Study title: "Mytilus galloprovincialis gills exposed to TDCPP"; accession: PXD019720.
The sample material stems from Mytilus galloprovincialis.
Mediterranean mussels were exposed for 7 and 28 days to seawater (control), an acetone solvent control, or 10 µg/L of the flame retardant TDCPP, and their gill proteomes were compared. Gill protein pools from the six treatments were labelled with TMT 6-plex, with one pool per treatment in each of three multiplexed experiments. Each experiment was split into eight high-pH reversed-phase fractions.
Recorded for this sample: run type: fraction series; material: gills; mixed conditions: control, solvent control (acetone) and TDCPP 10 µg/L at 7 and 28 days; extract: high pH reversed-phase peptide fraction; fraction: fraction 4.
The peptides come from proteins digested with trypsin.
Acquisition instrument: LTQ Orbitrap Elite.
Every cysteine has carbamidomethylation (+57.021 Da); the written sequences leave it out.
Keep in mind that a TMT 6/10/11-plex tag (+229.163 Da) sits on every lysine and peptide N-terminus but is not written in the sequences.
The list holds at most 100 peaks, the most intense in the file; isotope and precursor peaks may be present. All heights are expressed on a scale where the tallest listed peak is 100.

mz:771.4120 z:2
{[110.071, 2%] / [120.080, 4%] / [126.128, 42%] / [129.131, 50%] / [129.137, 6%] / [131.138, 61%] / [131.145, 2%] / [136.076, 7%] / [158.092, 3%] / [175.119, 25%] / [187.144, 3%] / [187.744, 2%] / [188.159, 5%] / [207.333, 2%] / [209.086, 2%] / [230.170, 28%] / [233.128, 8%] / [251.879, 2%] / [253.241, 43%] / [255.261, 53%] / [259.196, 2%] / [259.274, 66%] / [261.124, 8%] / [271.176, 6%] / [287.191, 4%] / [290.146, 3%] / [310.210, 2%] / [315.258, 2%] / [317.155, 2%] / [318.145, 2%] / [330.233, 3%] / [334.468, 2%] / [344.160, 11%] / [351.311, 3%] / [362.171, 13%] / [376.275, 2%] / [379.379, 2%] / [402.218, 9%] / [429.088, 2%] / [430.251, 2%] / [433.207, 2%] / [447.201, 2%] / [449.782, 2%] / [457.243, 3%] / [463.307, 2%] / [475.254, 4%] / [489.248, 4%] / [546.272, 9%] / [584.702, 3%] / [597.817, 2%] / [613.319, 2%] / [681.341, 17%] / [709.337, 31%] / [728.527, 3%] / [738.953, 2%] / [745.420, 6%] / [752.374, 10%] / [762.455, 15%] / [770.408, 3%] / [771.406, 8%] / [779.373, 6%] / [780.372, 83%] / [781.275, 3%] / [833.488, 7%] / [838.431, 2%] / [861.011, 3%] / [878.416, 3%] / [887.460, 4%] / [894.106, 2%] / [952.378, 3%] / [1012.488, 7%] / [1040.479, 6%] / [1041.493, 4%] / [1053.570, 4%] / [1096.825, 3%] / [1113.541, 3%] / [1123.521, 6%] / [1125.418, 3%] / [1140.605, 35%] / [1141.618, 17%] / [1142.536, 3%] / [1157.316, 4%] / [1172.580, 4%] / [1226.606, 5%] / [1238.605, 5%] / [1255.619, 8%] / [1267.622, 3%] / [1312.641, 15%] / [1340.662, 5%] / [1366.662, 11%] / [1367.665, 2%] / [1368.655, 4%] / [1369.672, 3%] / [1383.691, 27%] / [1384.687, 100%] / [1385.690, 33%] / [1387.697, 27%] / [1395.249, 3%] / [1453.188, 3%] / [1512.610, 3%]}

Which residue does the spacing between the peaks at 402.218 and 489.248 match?
The distance between the peaks is 87.030, which fits the residue mass of serine (S), 87.032.

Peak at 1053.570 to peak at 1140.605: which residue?
A residue mass of 87.032, that of serine (S), matches the observed gap of 87.035.

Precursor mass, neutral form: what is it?
Taking the proton mass 1.00728 off the m/z and then multiplying by 2 gives 1540.809 Da.

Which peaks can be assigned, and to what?
126.128 -> tag reporter | 129.131 -> tag reporter | 129.137 -> tag reporter | 131.138 -> tag reporter | 131.145 -> tag reporter | 136.076 -> Imm-Y | 158.092 -> y1-NH3 | 175.119 -> y1 | 230.170 -> cleaved tag | 259.196 -> a1 | 271.176 -> y2-NH3 | 287.191 -> b1 | 344.160 -> PYT-H2O internal | 362.171 -> PYT internal | 402.218 -> b2 | 433.207 -> APYT internal | 475.254 -> PYTI internal | 489.248 -> b3 | 546.272 -> b4 | 681.341 -> a5 | 709.337 -> b5 | 745.420 -> y6-NH3 | 752.374 -> a6 | 762.455 -> y6 | 771.406 -> precursor²⁺ | 780.372 -> b6 | 833.488 -> y7 | 1012.488 -> a8 | 1040.479 -> b8 | 1053.570 -> y9 | 1123.521 -> b9-H2O | 1140.605 -> y10 | 1238.605 -> y11-NH3 | 1255.619 -> y11

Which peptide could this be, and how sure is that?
{"GDSGYAPYTILR": 0.99}

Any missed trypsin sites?
No site was missed.

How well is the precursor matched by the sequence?
Calculated m/z 771.4117 implies an error of +0.4 ppm.